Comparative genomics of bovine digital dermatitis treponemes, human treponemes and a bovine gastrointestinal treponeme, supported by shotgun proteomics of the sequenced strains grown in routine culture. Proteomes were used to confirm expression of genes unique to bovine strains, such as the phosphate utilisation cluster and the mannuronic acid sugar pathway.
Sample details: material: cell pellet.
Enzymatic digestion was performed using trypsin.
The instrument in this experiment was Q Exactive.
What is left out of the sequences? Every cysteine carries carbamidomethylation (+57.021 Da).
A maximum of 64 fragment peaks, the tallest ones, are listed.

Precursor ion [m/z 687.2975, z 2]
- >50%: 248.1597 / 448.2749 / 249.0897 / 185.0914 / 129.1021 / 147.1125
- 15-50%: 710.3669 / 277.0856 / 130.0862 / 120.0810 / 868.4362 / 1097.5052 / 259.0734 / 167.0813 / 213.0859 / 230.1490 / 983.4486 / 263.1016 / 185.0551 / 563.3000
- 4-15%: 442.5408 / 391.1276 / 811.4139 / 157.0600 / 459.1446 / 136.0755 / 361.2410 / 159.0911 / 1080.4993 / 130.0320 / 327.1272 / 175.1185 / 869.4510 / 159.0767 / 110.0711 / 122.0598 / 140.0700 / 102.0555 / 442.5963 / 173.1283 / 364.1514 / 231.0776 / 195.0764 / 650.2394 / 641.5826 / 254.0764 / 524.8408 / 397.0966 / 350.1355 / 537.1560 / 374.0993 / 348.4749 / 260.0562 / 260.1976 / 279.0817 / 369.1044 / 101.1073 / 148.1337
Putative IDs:
  M(ox)ENDGTFDSLTK	99%
PTMs: oxidation on M1; Monoisotopic mass: 1372.5817 Da; Error: -0.9 ppm; Intensity explained: 69%; Backbone bonds with an ion: 10 of 11; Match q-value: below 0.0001; Order not fixed by the main ion series: M1-E2
Assigned peaks:
- y1, 147.1125
- y2, 248.1597
- y3, 361.2410
- y4, 448.2749
- y5, 563.3000
- y6, 710.3669
- y7, 811.4139
- y8, 868.4362
- y10, 1097.5052
- b2, 277.0856
- b3, 391.1276
- y1-H2O, 129.1021
- y1-NH3, 130.0862
- y2-H2O, 230.1490
- b2-CH4SO, 213.0859
- b2-H2O, 259.0734
- b3-CH4SO, 327.1272
- b3-NH3, 374.0993
- a2, 249.0897
- int(GT), 159.0767
- int(FD), 263.1016
- int(FDS), 350.1355
- int(TFD), 364.1514
- immonium K, 101.1073
- immonium E, 102.0555
- immonium F, 120.0810